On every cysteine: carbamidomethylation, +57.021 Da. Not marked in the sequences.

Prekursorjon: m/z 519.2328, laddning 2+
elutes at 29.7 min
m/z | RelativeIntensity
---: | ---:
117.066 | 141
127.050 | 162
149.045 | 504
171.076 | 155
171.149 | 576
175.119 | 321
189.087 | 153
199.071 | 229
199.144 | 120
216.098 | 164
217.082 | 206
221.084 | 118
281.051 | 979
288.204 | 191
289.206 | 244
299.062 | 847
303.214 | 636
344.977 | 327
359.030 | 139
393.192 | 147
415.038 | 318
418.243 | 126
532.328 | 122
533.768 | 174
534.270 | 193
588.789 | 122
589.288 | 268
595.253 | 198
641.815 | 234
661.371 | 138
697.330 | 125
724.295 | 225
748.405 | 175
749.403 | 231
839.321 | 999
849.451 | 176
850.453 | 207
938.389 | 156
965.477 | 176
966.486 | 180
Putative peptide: VVDESDMSR
Estimated confidence: 99%
Mass error: +1.5 ppm | Explained intensity: 25% | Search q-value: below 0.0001 | Protein's organism: Mycobacterium tuberculosis
Matched peaks: 171.149 [a2] | 175.119 [y1] | 199.144 [b2] | 393.192 [y3] | 595.253 [y5] | 724.295 [y6] | 839.321 [y7] | 938.389 [y8]

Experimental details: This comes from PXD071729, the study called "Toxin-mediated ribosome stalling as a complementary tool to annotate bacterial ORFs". The sample under study is from Mycobacterium tuberculosis H37Rv. The peptides come from proteins digested with trypsin. Source instrument: Orbitrap Eclipse.